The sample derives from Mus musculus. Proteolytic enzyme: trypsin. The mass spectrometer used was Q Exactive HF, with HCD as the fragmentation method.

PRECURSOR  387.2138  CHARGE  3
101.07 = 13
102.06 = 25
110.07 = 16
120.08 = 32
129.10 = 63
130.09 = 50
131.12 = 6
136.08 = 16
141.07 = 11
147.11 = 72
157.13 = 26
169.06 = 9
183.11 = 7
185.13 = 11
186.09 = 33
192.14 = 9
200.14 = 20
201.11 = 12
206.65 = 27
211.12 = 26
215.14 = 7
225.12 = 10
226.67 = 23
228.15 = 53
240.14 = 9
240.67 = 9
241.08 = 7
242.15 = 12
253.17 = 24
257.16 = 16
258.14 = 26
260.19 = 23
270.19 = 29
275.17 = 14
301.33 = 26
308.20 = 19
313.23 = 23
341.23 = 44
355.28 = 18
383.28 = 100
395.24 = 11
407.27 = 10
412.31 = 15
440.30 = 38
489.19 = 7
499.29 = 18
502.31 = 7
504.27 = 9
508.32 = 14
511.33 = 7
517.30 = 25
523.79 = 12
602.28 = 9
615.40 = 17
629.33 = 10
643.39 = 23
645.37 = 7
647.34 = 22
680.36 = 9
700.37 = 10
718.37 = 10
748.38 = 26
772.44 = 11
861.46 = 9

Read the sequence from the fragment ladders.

Precursor m/z 387.2138, charge 3+, neutral mass 1158.620 Da.

y series read C-terminus first; origin at water plus a proton (19.018):
y1 147.11: +128.09 = K
y2 260.19: +113.08 = L/I
y3 407.27: +147.08 = F
y4 508.32: +101.05 = T
y5 645.37: +137.05 = H
y6 748.38: +103.01 = C
y7 861.46: +113.08 = L/I
Mass difference, last y ion to MH+: 298.17 = an unread stretch

These singly charged ions give only part of the sequence: <gap 298.17>LCHTFLK. Read L as L or I.

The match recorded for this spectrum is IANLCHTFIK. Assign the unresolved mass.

The gap of 298.17 is IAN, calculated 298.164.
The whole peptide comes to 1158.622 Da, against 1158.620 measured.

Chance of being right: 99%
Annotated peaks: 147.11 y1 | 260.19 y2 | 407.27 y3 | 508.32 y4 | 645.37 y5 | 748.38 y6 | 861.46 y7 | 185.13 b2 | 129.10 y1-H2O | 130.09 y1-NH3 | 157.13 a2 | 489.19 CHTF internal | 110.07 immonium H | 120.08 immonium F
Apparently also in the isolation window: IRLPYELQK [z=3] - 270.19 b2 | 275.17 y2 | 383.28 b3 | 517.30 y4 | 643.39 b5 | 680.36 y5